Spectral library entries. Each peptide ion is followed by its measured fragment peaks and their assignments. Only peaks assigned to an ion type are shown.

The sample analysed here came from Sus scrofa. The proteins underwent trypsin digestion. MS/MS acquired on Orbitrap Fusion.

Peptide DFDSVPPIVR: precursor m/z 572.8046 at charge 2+
120.082 13 immonium F
175.121 9 y_1
185.167 3 int(IV-28)
187.110 3 int(SV)
203.069 4 int(DS)
213.161 3 int(IV)
235.110 46 a_2
263.106 21 b_2
274.191 3 y_2
291.196 5 y_5^2+
308.201 2 int(PPI)
360.124 2 b_3-18
378.134 9 b_3
407.268 4 int(VPPI)
447.156 16 b_4-18
465.166 5 b_4
484.330 6 y_4
564.357 7 y_5-17
581.383 100 y_5
680.452 9 y_6
767.483 16 y_7
882.510 24 y_8
How sure: confident, 99%

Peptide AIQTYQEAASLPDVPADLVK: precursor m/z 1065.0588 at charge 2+
284.127 7 int(PAD)
313.192 8 b_3
396.231 12 b_4-18
397.214 9 b_4-17
414.240 10 b_4
496.283 9 int(PADLV)
559.295 11 b_5-18
595.279 8 int(PDVPAD)
642.390 73 y_6
741.457 24 y_7
834.409 8 b_7
905.450 12 b_8
953.541 100 y_9
976.493 9 b_9
1046.502 6 b_10-17
1153.657 35 y_11
1224.701 22 y_12
1295.733 18 y_13
1424.778 16 y_14
1535.803 13 y_15-17
1552.821 7 y_15
How sure: confident, 99%